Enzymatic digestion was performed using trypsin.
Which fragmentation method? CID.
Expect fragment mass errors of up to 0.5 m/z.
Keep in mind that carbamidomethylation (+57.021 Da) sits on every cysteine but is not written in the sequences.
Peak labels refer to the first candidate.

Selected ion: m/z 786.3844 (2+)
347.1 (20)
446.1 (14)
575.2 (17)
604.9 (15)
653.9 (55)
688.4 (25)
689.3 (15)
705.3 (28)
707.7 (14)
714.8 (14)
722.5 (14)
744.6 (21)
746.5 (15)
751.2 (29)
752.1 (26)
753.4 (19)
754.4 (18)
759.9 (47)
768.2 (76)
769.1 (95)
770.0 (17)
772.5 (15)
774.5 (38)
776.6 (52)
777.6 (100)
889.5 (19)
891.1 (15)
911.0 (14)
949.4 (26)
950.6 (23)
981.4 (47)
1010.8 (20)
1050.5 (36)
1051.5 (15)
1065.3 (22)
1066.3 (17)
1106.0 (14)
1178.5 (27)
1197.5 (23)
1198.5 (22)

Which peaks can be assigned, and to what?
y_3 = 347.1; y_4 = 446.1; y_5 = 575.2; y_6 = 688.4; prec-18^2 = 777.6; y_8 = 949.4; y_9 = 1050.5; y_9+i = 1051.5; y_10 = 1197.5; y_10+i = 1198.5

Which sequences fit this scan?
SGTEFTNFLEVAEK 0.99